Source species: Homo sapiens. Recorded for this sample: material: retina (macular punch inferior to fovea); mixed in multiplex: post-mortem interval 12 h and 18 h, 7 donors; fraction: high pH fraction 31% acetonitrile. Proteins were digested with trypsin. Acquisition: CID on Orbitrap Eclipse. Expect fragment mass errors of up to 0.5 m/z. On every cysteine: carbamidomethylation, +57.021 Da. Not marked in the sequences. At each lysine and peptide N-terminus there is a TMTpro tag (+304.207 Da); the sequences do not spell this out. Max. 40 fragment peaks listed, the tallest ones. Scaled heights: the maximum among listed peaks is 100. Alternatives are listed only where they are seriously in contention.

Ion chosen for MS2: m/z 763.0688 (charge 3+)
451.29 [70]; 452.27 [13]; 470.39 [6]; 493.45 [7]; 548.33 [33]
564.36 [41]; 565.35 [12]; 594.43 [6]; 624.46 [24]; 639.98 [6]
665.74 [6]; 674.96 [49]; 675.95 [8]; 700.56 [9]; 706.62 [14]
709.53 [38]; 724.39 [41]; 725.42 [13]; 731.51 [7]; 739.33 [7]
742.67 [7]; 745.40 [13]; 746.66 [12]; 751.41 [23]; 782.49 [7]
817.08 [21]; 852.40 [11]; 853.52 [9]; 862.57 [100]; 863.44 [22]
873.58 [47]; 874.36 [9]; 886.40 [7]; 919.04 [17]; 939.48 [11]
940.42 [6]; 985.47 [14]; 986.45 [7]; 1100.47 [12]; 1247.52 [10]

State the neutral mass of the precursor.
The value is 2286.185 Da, the product of (m/z − 1.00728) and 3.

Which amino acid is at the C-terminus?
K, that is, lysine.

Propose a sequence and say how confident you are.
FSAEFVDFTSQCLK
Probability correct: 99%

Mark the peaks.
| m/z | ion |
|---|---|
| 451.29 | y1 |
| 470.39 | y5(2+) |
| 564.36 | y2 |
| 565.35 | y2 13C |
| 594.43 | y7(2+) |
| 624.46 | b8(2+) |
| 665.74 | b9-18(2+) |
| 674.96 | b9(2+) |
| 709.53 | b10-18(2+) |
| 724.39 | y3 |
| 725.42 | y3 13C |
| 739.33 | b4 |
| 782.49 | b11(2+) |
| 852.40 | y4 |
| 862.57 | b12(2+) |
| 886.40 | b5 |
| 919.04 | b13(2+) |
| 939.48 | y5 |
| 940.42 | y5 13C |
| 985.47 | b6 |
| 986.45 | b6 13C |
| 1100.47 | b7 |
| 1247.52 | b8 |

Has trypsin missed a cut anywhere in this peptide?
Zero missed sites.

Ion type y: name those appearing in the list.
y1, y2, y3, y4, y5 and y7.

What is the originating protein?
Dual specificity mitogen-activated protein kinase kinase 6 (MAP2K6, P52564), residues 283 to 296.